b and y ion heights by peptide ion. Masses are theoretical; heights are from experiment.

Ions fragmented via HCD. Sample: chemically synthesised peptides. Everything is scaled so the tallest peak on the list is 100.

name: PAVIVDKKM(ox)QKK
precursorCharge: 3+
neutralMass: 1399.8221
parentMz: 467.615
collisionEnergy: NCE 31
mass_to_charge: [652.392, 616.873, 169.097, 403.749, 567.339, 147.113, 268.166, 510.797, 678.397, 381.250, 550.302, 595.345, 275.208, 921.519, 1020.587, 461.263, 627.866, 1133.671, 339.702]
y: [100, 89, 85, 65, 64, 51, 48, 33, 19, 18, 16, 16, 10, 10, 8, 7, 7, 4, 3]
assignment: ["y11(2+)", "y10(2+)", "b2", "y6(2+)", "y9(2+)", "y1", "b3", "y8(2+)", "y5", "b4", "y4", "b6", "y2", "y7", "y8", "y7(2+)", "b11(2+)", "y9", "y5(2+)"]

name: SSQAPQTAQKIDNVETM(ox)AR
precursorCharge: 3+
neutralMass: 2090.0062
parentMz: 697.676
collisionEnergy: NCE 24
mass_to_charge: [859.431, 374.167, 894.949, 303.130, 623.282, 746.875, 951.420, 696.351, 958.978, 175.071, 494.239, 836.393, 596.803, 628.318, 660.832, 722.350, 810.904, 175.119, 685.339, 734.873, 1064.504, 514.262, 599.278, 700.326, 899.422]
y: [100, 30, 25, 16, 11, 7, 7, 5, 5, 4, 4, 4, 3, 3, 3, 3, 3, 2, 2, 2, 2, 1, 1, 1, 1]
assignment: ["y15(2+)", "b4", "y16(2+)", "b3", "y5", "y13(2+)", "y8", "y12(2+)", "y17(2+)", "b2", "y4", "y7", "y10(2+)", "b12(2+)", "y11(2+)", "y6", "y14(2+)", "y1", "b13(2+)", "b14(2+)", "y9", "b10(2+)", "b6", "b7", "b9"]

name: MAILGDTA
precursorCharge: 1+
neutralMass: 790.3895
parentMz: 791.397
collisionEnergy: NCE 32
mass_to_charge: [316.169, 203.085, 476.235, 191.103, 429.253, 601.301, 306.130, 702.349]
y: [100, 81, 16, 9, 6, 5, 4, 4]
assignment: ["b3", "b2", "y5", "y2", "b4", "b6", "y3", "b7"]

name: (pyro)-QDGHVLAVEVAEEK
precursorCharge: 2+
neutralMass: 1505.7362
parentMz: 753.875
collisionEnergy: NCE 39
mass_to_charge: [421.147, 520.215, 704.346, 633.299, 932.447, 803.415, 147.113, 476.235, 276.155, 575.304, 405.198, 987.536, 874.452, 1031.516, 1086.604, 1102.553, 227.066, 352.672]
y: [100, 50, 36, 33, 22, 18, 17, 17, 16, 10, 8, 6, 5, 4, 2, 2, 1, 1]
assignment: ["b4", "b5", "y6", "b6", "b9", "y7", "y1", "y4", "y2", "y5", "y3", "y9", "y8", "b10", "y10", "b11", "b2", "b7(2+)"]

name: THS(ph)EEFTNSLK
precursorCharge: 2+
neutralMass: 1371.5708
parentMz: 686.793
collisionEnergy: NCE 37
mass_to_charge: [239.114, 147.113, 260.197, 347.229, 562.320, 664.197, 461.272, 709.388, 967.473, 811.266, 838.430, 1134.471]
y: [100, 41, 20, 20, 16, 14, 13, 12, 12, 7, 5, 5]
assignment: ["b2", "y1", "y2", "y3", "y5", "b5", "y4", "y6", "y8", "b6", "y7", "y9"]